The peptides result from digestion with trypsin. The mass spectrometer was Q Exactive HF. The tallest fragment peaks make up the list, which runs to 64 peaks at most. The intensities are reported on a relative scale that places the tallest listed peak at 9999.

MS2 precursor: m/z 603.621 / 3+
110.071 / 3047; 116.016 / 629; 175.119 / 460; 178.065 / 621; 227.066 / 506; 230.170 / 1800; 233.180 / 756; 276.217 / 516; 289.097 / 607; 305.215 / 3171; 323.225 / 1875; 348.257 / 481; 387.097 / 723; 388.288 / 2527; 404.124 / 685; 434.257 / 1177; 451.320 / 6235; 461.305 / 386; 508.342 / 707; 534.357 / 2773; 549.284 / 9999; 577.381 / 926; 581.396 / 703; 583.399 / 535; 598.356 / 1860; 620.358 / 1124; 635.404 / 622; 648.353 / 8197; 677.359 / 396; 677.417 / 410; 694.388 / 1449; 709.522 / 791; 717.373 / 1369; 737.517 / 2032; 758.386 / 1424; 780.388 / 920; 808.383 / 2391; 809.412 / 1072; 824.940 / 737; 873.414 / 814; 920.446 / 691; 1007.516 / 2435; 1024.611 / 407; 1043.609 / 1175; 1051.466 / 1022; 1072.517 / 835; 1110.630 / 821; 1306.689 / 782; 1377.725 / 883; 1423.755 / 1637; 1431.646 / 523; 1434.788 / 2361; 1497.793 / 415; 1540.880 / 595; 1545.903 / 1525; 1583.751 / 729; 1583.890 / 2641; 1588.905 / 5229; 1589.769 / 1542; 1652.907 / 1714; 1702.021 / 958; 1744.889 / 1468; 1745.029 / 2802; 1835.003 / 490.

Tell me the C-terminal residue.
Lysine, written K.

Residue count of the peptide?
9 residues in total.

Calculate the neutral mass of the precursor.
1807.841 Da, where the mass equals 3 times (m/z − 1.00728).

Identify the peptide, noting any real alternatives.
[TMTpro]-EDVC[Carbamidomethyl]QDC[Carbamidomethyl]M[Oxidation]K[TMTpro], firm

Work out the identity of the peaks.
305.215  intact tag
404.124  int. C[Carbamidomethyl]QD
434.257  b1
451.320  y1
534.357  y2-CH4SO
549.284  b2
598.356  y2
620.358  a3
648.353  b3
694.388  y3-CH4SO
758.386  y3
780.388  a4
808.383  b4
809.412  y4-CH4SO
873.414  y4
1051.466  b6

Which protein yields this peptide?
Prosaposin (Psap, P10960), residues 194 to 202.

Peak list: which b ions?
b1, b2, b3, b4 and b6.

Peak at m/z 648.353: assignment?
The signal at m/z 648.353 corresponds to b3, namely the first 3 residues (EDV), charge 1+.